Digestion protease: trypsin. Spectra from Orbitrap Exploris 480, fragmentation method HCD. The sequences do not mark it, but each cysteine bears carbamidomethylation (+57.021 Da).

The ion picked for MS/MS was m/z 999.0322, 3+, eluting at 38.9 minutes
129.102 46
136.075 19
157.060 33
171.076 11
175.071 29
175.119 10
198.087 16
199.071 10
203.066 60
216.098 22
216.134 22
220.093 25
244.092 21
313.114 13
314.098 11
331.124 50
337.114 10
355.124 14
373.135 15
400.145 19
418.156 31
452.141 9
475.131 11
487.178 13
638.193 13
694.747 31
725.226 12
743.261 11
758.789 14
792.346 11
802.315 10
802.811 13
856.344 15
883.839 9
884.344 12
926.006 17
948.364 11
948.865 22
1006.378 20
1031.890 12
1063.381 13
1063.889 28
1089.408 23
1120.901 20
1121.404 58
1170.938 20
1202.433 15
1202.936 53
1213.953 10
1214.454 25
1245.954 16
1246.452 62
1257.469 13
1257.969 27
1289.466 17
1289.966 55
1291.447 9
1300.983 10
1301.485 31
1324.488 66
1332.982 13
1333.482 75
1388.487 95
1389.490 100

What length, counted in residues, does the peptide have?
The peptide is 24 residues long.

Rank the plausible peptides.
SDQSSSYDDDEYSKPCCDLCM(ox)CTR
Assignment confidence: secure, 99%

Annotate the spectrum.
y10 isotope 1389.490, y10 1388.487, y10-CH4SO 1324.488, b2 203.066, b3 331.124, b4 418.156, y10++ 694.747, a2 175.071, y16++ isotope 1063.889, y20-CH4SO++ isotope 1257.969, y19-CH4SO++ isotope 1214.454, y14++ isotope 948.865, y17++ 1120.901, b4-H2O 400.145, immonium Y 136.075, y20++ 1289.466, y19++ 1245.954, y6 856.344, y18++ 1202.433, y11++ 758.789, y12++ isotope 802.811, b5-H2O 487.178, y20-CH4SO++ 1257.469, b3-H2O 313.114, y16++ 1063.381, y21++ 1332.982, y13++ isotope 884.344, b3-NH3 314.098, y6-CH4SO 792.346, y5 743.261, int. DDDE 475.131, y14++ 948.364, y19-CH4SO++ 1213.953, y1 175.119, y21-CH4SO++ 1300.983, y12++ 802.315, y13++ 883.839

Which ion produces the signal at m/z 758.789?
The identity of the m/z 758.789 peak is y11++: the last 11 residues (KPCCDLCMCTR), charge 2+.